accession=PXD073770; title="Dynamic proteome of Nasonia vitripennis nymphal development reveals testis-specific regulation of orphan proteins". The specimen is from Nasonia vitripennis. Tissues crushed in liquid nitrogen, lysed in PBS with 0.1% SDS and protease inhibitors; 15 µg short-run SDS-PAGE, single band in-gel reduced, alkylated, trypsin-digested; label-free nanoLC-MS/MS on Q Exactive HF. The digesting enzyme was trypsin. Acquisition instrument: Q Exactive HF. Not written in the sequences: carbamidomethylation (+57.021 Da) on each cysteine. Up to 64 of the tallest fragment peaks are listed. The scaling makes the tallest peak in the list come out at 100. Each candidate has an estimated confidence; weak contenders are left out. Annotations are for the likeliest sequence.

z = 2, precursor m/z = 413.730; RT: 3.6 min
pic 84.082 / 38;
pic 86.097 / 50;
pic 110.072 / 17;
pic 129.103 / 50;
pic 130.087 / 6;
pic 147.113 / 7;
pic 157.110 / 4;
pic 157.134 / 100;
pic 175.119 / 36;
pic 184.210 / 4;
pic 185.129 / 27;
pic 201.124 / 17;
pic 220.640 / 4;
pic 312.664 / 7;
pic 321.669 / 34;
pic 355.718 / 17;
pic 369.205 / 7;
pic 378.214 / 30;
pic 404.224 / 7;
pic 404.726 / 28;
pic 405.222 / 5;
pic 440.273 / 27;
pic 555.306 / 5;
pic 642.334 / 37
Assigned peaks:
175.12  y1
440.27  y3
555.31  y4
642.33  y5
321.67  y5++
378.21  y6++
185.13  b2
157.11  y1-H2O
312.66  y5-H2O++
369.21  y6-H2O++
157.13  a2
404.73  precursor-H2O++
405.22  precursor-NH3++
201.12  internal-LS
84.08  imm. K-NH3
86.10  imm. L/I
110.07  imm. H
Proposed sequence: ALSDHKR
Conf.: confident
PTMs: none
Calculated monoisotopic mass: 825.4457 Da
Intensity explained: 83%